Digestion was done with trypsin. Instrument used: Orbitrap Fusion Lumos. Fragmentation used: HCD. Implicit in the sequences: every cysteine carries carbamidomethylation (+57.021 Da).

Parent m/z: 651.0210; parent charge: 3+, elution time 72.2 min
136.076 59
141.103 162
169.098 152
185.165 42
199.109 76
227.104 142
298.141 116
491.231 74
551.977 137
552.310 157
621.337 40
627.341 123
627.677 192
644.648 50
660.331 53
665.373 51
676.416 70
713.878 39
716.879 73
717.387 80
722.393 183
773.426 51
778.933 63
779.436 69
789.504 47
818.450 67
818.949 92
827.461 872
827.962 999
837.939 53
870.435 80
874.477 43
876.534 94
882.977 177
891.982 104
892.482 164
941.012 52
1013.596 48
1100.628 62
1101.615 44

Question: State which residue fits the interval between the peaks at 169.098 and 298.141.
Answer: Difference 129.043, in line with glutamate (E) (residue mass 129.043).

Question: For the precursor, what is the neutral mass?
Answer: Neutral mass: 1950.041 Da; formula: (m/z − 1.00728) × 3.

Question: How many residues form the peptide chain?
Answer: Length: 17 residues.

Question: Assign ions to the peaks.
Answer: 141.103 [a_2], 169.098 [b_2], 199.109 [internal-PE-CO], 227.104 [internal-PE], 298.141 [b_3], 551.977 [y_14 3+], 552.310 [y_14 3+ M+1], 627.341 [y_16 3+], 627.677 [y_16 3+ M+1], 665.373 [y_11 2+], 676.416 [y_5], 713.878 [y_12-NH3 2+], 722.393 [y_12 2+], 778.933 [y_13 2+], 779.436 [y_13 2+ M+1], 789.504 [y_6], 818.450 [y_14-H2O 2+], 818.949 [y_14-NH3 2+], 827.461 [y_14 2+], 827.962 [y_14 2+ M+1], 876.534 [y_7], 882.977 [y_15-H2O 2+], 891.982 [y_15 2+], 892.482 [y_15 2+ M+1], 1013.596 [y_8], 1100.628 [y_9]

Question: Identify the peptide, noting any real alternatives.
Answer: APEPINTQSHSIQILFR
Match probability: 0.99
Competing matches: none found